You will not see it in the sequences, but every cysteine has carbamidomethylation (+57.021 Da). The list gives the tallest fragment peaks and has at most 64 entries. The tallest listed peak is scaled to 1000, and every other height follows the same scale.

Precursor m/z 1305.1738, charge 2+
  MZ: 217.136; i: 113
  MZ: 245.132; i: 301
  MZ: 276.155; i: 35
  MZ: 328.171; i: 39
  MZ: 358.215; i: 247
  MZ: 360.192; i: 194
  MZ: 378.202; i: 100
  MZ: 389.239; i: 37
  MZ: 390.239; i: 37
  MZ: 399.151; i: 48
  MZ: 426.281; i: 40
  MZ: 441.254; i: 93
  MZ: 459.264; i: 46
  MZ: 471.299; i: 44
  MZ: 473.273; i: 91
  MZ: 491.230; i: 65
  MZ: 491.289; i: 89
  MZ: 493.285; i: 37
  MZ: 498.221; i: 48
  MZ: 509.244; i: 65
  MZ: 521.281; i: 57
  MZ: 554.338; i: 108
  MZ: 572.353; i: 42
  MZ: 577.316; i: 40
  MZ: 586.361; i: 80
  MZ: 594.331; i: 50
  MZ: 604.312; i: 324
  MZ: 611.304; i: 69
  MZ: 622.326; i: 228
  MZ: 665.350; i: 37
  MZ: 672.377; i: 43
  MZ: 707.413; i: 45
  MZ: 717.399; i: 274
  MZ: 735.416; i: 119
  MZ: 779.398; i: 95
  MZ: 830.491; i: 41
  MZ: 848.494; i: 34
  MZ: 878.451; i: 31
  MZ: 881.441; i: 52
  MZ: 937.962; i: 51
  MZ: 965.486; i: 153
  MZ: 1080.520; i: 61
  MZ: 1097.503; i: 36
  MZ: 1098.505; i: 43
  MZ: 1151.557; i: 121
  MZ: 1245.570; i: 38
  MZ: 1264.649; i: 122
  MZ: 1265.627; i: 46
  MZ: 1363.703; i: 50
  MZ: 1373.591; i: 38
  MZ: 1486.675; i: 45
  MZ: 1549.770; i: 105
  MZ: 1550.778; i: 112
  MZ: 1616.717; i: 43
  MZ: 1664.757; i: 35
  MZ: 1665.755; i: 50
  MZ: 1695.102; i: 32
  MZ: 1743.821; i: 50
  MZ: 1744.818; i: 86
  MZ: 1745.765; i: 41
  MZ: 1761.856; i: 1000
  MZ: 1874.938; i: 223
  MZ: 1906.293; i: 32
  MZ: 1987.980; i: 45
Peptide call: MLIYTILPDGEVIADSVNFEIEK (prob. 0.99)
Mods: none; Formula: C119H189N25O38S; Monoisotopic mass: 2608.3346 Da; Error: -0.6 ppm; Cleavages seen: 17 of 22; Order not shown by the fragments: M1-L2, P8-D9, G10-E11, F19-E20, E22-K23
Assigned peaks:
y2	276.155
y3	389.239
y5	665.350
y6	779.398
y7	878.451
y8	965.486
y9	1080.520
y10	1151.557
y11	1264.649
y12	1363.703
y14	1549.770
y16	1761.856
y16^2	881.441
y17	1874.938
y17^2	937.962
b2	245.132
b3	358.215
b4	521.281
b5	622.326
b6	735.416
b7	848.494
y16-NH3	1744.818
b5-H2O	604.312
b6-H2O	717.399
b7-H2O	830.491
a2	217.136
a4	493.285
a5	594.331
a6	707.413
int. IYT-H2O	360.192
int. IYT	378.202
int. LIY	390.239
int. PDGE	399.151
int. LIYT	491.289
int. PDGEV	498.221
int. PDGEVI	611.304
y14 M+1	1550.778

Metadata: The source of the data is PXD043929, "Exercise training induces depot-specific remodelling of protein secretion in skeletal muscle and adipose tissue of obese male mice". The specimen is from Mus musculus. Whole EDL and soleus muscles or 20-30 mg adipose explants incubated 4 h in carbogenated serum-free EX-CELL 325 PF CHO medium; medium centrifuged 300 x g and supernatant analysed by LC-MS/MS on LTQ Orbitrap Elite or Q Exactive HF. The sample: material: visceral (epididymal) adipose tissue explant secretome; treatment: exercise training; health: obese; medium: EX-CELL 325 PF CHO serum-free medium. Enzyme: trypsin.